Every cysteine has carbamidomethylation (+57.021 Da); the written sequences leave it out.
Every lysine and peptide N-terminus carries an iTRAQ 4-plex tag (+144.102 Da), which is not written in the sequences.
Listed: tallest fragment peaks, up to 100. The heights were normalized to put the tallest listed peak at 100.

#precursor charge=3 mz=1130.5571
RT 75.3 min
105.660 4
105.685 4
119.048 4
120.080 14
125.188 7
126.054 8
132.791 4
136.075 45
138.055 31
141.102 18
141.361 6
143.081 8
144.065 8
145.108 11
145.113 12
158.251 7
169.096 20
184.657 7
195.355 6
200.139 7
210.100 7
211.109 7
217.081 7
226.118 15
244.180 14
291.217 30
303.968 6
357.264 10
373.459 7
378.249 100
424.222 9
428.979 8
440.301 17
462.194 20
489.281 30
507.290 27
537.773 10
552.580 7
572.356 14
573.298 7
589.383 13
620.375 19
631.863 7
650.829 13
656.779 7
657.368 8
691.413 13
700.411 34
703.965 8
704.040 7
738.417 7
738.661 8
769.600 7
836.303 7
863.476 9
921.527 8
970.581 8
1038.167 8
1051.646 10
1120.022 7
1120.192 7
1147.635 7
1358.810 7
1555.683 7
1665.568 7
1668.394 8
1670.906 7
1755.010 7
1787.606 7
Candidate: VITNQYNNPAGLYSSENISNFNNALESK
Estimated confidence: high
PTMs: only the fixed ones; Matched intensity: 51%; Cleavages seen: 10 of 27; From protein: PDZ and LIM domain protein 1 (PDLIM1, O00151); Order not fixed by the main ion series: T3-N4, N7-N23
Fragment matches: {"291.217": "y1", "378.249": "y2", "507.290": "y3", "620.375": "y4", "691.413": "y5", "244.180": "b1", "357.264": "b2", "572.356": "b4", "700.411": "b5", "863.476": "b6", "489.281": "y3-H2O", "440.301": "b3-H2O", "141.102": "int. PA-CO", "169.096": "int. PA", "217.081": "int. SE", "226.118": "int. PAG", "120.080": "imm(F)", "136.075": "imm(Y)"}

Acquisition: The biological source of the sample is Homo sapiens. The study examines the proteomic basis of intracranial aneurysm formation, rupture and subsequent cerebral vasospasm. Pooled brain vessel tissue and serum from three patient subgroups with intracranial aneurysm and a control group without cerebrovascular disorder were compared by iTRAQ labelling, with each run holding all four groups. Pooled tissue disrupted in liquid nitrogen, lysed in 0.5% SDS/100 mM TEAB, BCA assay; serum pooled and depleted with MARS-14 column; iTRAQ labelling; LC-MS/MS on LTQ Orbitrap. Sample details: material: brain vessel tissue; groups in itraq mix: control and three intracranial aneurysm subgroups (pooled). For digestion, trypsin was used. Fragmentation: HCD; instrument: LTQ Orbitrap.